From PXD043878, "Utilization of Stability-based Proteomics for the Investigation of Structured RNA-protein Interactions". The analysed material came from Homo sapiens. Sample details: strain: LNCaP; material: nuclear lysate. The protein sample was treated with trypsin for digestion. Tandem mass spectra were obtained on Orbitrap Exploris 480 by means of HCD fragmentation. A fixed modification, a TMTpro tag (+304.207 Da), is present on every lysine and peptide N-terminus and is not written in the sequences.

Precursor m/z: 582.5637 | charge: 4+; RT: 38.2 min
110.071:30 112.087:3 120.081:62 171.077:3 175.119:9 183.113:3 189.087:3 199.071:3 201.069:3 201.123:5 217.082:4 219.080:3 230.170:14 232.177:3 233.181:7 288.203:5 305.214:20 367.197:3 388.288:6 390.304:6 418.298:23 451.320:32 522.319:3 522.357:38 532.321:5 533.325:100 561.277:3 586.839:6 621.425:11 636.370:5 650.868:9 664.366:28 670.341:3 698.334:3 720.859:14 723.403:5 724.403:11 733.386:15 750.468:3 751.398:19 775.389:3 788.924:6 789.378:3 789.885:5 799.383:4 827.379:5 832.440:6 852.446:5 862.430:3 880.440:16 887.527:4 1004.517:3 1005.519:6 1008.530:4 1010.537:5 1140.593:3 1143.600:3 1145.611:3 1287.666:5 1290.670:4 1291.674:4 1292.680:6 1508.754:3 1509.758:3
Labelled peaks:
mz,ion
451.320,y1
522.357,y2
621.425,y3
750.468,y4
887.527,y5
522.319,y6^2
586.839,y7^2
650.868,y8^2
724.403,y9^2
788.924,y10^2
832.440,y11^2
418.298,b1
533.325,b2
664.366,b3
751.398,b4
880.440,b5
720.859,b9^2
733.386,b4-18
862.430,b5-18
390.304,a1
636.370,a3
723.403,a4
852.446,a5
189.087,int. SE-28
199.071,int. SE-18
201.069,int. MS-18
217.082,int. SE
219.080,int. MS
561.277,int. FQER
110.071,immonium H
112.087,immonium R-17
120.081,immonium F
305.214,cleaved tag
Peptide: LDMSEFQERHEVAK
Estimated confidence: 0.99
Calculated monoisotopic mass: 2326.2237 Da
Share of listed intensity explained: 78%
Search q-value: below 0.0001
Precursor neutral mass: 2326.226 Da